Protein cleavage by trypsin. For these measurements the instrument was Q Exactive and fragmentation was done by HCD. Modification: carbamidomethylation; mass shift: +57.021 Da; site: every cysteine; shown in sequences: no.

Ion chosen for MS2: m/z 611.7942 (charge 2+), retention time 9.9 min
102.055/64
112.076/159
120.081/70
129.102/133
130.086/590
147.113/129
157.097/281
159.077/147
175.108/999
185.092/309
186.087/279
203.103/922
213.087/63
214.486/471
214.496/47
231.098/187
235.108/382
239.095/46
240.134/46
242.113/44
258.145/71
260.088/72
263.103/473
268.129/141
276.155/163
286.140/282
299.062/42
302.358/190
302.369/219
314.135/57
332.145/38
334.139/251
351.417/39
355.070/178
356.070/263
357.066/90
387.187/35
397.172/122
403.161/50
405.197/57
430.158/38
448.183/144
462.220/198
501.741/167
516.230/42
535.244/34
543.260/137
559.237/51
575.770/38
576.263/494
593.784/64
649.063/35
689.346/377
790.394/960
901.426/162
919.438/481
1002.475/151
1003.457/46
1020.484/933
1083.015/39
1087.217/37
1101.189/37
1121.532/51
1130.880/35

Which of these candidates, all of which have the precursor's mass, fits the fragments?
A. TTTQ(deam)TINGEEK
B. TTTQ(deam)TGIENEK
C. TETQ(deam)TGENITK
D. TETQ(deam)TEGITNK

Chosen: A (TTTQ(deam)TINGEEK).

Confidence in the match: 0.99
Assigned peaks:
- E immonium, 102.055
- y1-H2O, 129.102
- y1-NH3, 130.086
- y1, 147.113
- a2, 175.108
- b2-H2O, 185.092
- b2, 203.103
- internal TQ(deam)-H2O, 213.087
- internal TQ(deam), 231.098
- y2-H2O, 258.145
- y2, 276.155
- b3-H2O, 286.140
- internal TTQ(deam)-H2O, 314.135
- internal TTQ(deam), 332.145
- y3-H2O, 387.187
- y3, 405.197
- internal NGEE, 430.158
- y4, 462.220
- y9-H2O^2, 501.741
- b5-H2O, 516.230
- y5-NH3, 559.237
- y5, 576.263
- y6, 689.346
- y7, 790.394
- y8-H2O, 901.426
- y8, 919.438
- y9-H2O, 1002.475
- y9-NH3, 1003.457
- y9, 1020.484
- y10, 1121.532